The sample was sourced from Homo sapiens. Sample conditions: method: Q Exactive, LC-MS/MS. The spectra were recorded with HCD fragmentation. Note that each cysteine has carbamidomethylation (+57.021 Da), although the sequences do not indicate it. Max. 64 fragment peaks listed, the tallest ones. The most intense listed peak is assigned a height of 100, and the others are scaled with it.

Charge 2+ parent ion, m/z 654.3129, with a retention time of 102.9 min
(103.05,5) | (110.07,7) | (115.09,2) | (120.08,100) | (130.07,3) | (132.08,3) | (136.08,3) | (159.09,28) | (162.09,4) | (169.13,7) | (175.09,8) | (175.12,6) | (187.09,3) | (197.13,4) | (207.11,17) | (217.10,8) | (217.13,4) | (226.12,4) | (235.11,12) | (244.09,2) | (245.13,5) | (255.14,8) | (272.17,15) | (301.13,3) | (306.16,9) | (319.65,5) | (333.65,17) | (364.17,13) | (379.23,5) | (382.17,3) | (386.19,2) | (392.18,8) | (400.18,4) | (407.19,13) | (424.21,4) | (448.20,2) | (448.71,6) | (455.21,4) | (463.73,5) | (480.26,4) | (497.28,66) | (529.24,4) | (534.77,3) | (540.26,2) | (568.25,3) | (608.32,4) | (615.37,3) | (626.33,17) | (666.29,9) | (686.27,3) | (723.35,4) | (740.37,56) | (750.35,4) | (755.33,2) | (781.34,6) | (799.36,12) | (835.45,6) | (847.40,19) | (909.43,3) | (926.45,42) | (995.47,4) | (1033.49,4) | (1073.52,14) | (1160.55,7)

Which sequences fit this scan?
{"FSFWNEPQPR": 0.99}

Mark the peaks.
y1 +R at 175.12 | y2 +P at 272.17 | y4 +PQ at 497.28 | y5 +E at 626.33 | y6 +N at 740.37 | y7 +W at 926.45 | y7²⁺ at 463.73 | y8 +F at 1073.52 | y9 +S at 1160.55 | b2 +FS at 235.11 | b3 +F at 382.17 | b4 +W at 568.25 | y2-NH3 at 255.14 | y4-NH3 at 480.26 | y5-H2O at 608.32 | y6-NH3 at 723.35 | y7-NH3 at 909.43 | y7-NH3²⁺ at 455.21 | b2-H2O at 217.10 | b3-H2O at 364.17 | a2 at 207.11 | a4 at 540.26 | int PQ at 226.12 | int NE at 244.09 | int WN at 301.13 | int FWN at 448.20 | F immonium at 120.08 | W immonium at 159.09

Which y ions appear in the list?
y1, y2, y4, y5, y6, y7, y8 and y9.

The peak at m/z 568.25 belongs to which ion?
The peak at m/z 568.25 belongs to b4, i.e. the first 4 residues (FSFW), charge 1+.

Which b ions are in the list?
b2, b3 and b4.